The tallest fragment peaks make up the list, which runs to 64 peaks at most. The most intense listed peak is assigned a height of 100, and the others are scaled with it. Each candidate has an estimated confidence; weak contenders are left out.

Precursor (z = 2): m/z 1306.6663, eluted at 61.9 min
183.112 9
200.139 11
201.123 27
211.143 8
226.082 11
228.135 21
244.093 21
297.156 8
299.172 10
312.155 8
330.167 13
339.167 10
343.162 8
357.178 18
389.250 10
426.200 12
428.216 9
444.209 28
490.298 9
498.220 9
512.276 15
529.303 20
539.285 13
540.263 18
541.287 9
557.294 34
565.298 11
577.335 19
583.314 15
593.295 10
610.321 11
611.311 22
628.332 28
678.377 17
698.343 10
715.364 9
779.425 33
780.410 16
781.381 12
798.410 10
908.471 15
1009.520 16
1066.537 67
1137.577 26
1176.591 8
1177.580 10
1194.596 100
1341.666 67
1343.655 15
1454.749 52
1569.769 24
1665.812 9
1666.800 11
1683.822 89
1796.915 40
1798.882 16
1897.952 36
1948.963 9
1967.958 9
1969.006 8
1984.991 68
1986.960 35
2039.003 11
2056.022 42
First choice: SLENLASTINDLFGAGTETTSTTLR
Assignment confidence: probable, 90%
Alternative assignments: none in contention
Theoretical neutral mass: 2611.2977 Da | Precursor error: +7.8 ppm | Intensity explained: 83% | Cleavages seen: 21 of 24 | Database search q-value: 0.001 | Residues whose order the peaks leave open: S1-L2, T23-R25
Peak annotations:
389.250 → y3
490.298 → y4
577.335 → y5
678.377 → y6
779.425 → y7
908.471 → y8
1009.520 → y9
1066.537 → y10
1137.577 → y11
1194.596 → y12
1341.666 → y13
1454.749 → y14
1569.769 → y15
1683.822 → y16
1796.915 → y17
1897.952 → y18
1984.991 → y19
2056.022 → y20
201.123 → b2
330.167 → b3
444.209 → b4
557.294 → b5
628.332 → b6
715.364 → b7
1176.591 → y12-18
1177.580 → y12-17
1665.812 → y16-18
1666.800 → y16-17
1967.958 → y19-17
2039.003 → y20-17
183.112 → b2-18
312.155 → b3-18
426.200 → b4-18
539.285 → b5-18
540.263 → b5-17
610.321 → b6-18
698.343 → b7-17
529.303 → a5
200.139 → int NL-28
226.082 → int EN-18
228.135 → int NL
244.093 → int EN
299.172 → int NLA
339.167 → int LEN-18
343.162 → int IND
357.178 → int LEN
428.216 → int ENLA

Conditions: Peptides were generated by digestion with trypsin. Which fragmentation method? HCD.